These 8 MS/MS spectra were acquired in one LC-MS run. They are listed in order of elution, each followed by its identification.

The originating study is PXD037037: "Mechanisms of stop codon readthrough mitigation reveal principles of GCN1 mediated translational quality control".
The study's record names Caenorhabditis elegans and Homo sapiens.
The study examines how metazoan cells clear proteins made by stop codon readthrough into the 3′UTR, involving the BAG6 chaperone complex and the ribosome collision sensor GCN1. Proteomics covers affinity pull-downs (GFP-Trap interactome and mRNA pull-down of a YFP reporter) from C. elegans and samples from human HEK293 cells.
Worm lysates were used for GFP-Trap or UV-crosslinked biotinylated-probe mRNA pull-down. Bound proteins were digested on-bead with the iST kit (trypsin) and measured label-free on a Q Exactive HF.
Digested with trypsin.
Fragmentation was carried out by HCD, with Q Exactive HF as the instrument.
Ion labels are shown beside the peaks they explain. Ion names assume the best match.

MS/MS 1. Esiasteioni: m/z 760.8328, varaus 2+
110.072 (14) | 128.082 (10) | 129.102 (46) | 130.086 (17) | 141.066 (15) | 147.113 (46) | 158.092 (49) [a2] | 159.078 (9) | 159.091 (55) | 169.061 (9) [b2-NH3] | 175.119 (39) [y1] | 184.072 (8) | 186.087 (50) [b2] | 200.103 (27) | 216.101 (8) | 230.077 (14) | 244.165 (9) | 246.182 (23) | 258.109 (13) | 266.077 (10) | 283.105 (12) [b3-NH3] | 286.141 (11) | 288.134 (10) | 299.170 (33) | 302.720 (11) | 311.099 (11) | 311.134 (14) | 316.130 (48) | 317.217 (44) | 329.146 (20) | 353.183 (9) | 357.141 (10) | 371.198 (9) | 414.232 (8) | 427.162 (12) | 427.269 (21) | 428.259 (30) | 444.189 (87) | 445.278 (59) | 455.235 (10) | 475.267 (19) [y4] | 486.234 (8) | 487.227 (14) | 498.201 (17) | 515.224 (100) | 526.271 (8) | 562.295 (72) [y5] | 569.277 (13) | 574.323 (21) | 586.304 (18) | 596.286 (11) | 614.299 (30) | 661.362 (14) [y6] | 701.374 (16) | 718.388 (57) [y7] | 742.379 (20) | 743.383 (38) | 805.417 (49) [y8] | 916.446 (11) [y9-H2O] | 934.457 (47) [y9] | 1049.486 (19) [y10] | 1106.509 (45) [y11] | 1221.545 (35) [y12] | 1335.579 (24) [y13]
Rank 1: NANDGDESGVSSNVR (0.99)
Share of listed intensity explained: 33%
Bond coverage: 11 of 14
Organism: Caenorhabditis elegans

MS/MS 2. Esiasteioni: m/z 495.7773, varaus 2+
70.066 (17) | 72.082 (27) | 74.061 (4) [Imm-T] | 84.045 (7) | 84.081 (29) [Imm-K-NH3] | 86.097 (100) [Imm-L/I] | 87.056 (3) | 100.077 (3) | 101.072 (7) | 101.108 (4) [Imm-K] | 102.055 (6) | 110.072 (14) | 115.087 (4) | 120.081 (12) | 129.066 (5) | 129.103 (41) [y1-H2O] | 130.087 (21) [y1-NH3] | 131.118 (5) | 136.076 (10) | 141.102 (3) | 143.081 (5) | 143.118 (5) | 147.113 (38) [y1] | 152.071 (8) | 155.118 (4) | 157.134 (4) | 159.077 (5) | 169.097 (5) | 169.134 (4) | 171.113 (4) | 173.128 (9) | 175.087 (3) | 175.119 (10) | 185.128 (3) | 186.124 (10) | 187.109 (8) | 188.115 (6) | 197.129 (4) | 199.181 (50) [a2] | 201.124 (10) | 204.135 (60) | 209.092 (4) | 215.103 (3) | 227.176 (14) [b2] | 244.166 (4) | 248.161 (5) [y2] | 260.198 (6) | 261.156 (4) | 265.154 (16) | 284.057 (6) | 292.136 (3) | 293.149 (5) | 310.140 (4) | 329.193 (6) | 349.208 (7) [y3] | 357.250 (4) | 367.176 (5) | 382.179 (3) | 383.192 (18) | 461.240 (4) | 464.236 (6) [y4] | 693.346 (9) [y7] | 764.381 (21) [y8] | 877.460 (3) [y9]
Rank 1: LLASAADTTK (0.99)
Share of listed intensity explained: 48%
Bond coverage: 7 of 9
Organism: Caenorhabditis elegans

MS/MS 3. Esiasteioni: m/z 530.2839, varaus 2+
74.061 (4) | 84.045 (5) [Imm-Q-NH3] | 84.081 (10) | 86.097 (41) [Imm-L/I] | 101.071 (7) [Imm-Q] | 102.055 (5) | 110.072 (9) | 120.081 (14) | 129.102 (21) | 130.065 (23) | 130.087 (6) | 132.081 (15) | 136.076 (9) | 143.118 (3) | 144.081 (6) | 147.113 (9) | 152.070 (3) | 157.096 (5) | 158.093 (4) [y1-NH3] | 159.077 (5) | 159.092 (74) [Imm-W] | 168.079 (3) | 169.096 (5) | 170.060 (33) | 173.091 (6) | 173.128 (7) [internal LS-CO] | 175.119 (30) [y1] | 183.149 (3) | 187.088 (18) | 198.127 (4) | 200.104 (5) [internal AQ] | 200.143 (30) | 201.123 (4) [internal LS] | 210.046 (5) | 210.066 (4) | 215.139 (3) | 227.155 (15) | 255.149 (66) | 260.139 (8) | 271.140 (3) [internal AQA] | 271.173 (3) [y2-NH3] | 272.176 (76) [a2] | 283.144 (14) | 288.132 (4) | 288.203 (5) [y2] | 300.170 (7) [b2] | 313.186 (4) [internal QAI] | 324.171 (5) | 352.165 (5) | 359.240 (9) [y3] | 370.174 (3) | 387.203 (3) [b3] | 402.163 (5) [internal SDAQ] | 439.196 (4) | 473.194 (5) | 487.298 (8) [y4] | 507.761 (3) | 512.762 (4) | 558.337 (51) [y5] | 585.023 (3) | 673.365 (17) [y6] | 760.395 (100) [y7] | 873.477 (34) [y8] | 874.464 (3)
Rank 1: WLSDAQAIR (0.99)
Share of listed intensity explained: 56%
Bond coverage: 8 of 8

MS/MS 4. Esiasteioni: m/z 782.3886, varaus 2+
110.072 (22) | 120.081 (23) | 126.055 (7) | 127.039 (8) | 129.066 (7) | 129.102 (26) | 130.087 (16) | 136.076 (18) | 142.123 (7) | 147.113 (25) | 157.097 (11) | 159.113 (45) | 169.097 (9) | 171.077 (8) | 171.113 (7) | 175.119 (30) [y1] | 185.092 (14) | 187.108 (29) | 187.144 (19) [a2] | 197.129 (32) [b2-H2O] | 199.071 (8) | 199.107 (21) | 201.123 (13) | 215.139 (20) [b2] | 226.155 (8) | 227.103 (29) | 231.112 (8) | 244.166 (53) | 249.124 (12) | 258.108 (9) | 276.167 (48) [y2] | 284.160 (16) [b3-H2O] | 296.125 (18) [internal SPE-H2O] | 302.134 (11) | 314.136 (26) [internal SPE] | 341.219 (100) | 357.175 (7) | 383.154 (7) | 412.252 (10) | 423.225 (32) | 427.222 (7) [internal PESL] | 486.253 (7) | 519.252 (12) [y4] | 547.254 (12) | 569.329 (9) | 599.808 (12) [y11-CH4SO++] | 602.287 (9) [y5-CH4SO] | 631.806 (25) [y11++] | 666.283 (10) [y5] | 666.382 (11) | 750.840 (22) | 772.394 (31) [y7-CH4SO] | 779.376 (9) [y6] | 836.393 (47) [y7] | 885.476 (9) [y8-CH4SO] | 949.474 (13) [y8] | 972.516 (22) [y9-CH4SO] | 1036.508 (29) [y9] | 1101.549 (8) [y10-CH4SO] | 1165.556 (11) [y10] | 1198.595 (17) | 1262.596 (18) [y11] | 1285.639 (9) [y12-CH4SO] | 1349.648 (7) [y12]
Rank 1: LTSPESLGLM(+15.99)QDTR (0.99)
Share of listed intensity explained: 42%
Bond coverage: 11 of 13
Organism: Caenorhabditis elegans

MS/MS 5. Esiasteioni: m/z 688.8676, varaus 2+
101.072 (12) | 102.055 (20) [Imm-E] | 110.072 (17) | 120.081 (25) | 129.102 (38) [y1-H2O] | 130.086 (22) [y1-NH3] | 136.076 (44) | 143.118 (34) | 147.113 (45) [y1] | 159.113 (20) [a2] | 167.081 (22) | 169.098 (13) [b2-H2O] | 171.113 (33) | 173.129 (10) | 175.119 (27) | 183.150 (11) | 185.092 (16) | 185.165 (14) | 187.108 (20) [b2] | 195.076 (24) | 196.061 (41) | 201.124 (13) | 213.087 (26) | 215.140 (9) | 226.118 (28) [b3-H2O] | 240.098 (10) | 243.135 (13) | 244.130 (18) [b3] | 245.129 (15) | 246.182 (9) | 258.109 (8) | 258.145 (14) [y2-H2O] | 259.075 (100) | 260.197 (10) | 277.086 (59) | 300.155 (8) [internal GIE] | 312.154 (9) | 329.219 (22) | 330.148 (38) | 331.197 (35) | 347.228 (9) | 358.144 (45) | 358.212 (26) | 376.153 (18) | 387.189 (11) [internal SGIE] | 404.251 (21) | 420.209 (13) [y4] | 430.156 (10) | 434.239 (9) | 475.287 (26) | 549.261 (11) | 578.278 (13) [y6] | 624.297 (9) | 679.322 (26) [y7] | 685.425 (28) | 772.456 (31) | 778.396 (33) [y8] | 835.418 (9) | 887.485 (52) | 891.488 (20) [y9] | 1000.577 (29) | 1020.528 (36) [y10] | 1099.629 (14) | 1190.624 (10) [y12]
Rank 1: VSGIEIVTSASGEK (0.99)
Share of listed intensity explained: 28%
Bond coverage: 9 of 13
Organism: Caenorhabditis elegans

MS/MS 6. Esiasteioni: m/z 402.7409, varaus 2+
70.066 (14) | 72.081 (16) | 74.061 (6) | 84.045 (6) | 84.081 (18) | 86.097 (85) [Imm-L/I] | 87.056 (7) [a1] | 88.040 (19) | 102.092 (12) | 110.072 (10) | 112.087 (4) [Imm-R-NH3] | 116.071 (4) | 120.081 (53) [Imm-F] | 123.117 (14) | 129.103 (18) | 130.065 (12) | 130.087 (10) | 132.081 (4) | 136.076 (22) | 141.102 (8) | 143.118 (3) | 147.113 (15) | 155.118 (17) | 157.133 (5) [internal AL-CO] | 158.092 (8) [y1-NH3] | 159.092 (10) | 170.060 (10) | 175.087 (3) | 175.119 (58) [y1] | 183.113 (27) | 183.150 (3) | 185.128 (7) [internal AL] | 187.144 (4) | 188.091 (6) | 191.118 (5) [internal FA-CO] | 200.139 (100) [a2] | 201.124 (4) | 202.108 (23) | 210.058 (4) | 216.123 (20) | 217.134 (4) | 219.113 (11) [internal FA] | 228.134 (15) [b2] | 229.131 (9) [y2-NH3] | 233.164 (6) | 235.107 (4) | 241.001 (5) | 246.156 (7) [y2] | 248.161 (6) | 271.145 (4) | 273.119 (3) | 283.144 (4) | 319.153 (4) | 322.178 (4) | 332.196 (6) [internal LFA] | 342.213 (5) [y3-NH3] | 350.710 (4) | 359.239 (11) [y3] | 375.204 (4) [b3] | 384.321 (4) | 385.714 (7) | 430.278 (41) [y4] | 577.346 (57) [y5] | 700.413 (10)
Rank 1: NLFALAR (0.99)
Share of listed intensity explained: 55%
Bond coverage: 5 of 6
Organism: Caenorhabditis elegans

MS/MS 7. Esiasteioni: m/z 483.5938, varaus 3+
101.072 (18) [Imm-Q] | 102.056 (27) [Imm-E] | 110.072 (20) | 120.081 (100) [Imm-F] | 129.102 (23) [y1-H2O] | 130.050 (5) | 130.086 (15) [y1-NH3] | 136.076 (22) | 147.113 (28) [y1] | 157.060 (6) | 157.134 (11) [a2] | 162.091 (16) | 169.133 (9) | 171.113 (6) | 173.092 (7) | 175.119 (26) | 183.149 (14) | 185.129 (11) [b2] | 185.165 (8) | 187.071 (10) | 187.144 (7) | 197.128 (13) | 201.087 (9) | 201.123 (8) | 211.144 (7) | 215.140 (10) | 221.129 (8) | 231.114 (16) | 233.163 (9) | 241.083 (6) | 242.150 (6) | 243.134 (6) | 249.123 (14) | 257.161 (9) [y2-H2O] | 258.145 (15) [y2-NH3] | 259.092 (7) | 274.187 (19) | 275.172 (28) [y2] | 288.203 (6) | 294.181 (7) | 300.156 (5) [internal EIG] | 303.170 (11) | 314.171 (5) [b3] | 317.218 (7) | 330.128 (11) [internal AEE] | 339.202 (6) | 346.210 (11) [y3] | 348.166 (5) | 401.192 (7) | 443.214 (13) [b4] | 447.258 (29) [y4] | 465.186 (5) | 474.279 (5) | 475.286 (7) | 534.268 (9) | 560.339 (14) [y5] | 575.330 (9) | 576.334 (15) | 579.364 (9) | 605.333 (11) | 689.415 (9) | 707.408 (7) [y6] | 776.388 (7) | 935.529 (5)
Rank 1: IAEEIGEFLTAQK (0.99)
Share of listed intensity explained: 46%
Bond coverage: 9 of 12
Organism: Caenorhabditis elegans

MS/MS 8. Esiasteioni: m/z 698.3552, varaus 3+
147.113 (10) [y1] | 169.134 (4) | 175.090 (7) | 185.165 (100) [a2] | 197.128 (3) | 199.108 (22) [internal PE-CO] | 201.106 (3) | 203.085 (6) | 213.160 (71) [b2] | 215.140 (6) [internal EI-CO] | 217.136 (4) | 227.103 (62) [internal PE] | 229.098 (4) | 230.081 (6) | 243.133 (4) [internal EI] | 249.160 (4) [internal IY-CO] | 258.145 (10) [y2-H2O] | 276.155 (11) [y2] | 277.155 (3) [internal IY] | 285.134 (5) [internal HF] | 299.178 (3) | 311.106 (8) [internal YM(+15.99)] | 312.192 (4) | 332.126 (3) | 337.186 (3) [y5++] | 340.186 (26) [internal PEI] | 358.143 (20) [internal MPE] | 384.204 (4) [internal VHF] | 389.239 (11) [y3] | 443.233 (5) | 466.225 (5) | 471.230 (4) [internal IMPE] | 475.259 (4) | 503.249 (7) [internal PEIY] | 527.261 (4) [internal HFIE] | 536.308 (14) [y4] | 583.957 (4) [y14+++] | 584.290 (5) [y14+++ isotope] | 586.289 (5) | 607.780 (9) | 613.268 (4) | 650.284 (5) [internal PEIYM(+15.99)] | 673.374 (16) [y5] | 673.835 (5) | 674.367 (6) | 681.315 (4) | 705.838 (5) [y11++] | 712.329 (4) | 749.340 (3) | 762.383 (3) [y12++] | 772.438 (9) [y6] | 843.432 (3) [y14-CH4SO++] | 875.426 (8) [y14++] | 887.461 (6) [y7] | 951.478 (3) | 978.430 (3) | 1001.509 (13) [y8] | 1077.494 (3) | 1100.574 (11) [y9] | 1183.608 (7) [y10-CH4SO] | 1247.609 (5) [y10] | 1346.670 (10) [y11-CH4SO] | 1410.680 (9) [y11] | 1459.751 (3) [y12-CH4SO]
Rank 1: VIMPEIYM(+15.99)VNDVHFIEK (0.99)
Share of listed intensity explained: 83%
Bond coverage: 14 of 16
Organism: Caenorhabditis elegans